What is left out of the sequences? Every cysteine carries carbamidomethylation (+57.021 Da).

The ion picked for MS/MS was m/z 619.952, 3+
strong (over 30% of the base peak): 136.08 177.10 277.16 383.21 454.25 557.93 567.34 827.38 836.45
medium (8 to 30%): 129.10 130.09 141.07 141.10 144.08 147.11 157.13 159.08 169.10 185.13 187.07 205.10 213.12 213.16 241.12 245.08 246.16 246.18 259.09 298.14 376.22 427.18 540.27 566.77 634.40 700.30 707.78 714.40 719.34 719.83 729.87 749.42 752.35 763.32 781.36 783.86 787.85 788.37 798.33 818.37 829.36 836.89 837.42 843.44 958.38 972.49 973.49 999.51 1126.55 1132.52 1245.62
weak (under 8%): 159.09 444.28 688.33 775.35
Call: GEPAEELCEEFLAHAR
Posterior probability: 99%
Molecular formula: C79H120N22O28S
Monoisotopic mass: 1856.8363 Da
Intensity explained: 38%
From protein: Vacuolar protein sorting-associated protein 51 homolog (VPS51, Q9UID3)
Protein's organism: Homo sapiens
Residues whose order the peaks leave open: G1-E2, A15-R16
Fragment matches:
mz,ion
246.16,y2
383.21,y3
454.25,y4
567.34,y5
714.40,y6
843.44,y7
972.49,y8
1132.52,y9
566.77,y9++
1245.62,y10
752.35,y12++
787.85,y13++
557.93,y14+++
187.07,b2
827.38,y14-H2O++
159.08,a2
298.14,EPA internal
427.18,EPAE internal
700.30,PAEELC internal
973.49,y8 isotope

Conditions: Organism: Homo sapiens. The method of fragmentation was HCD.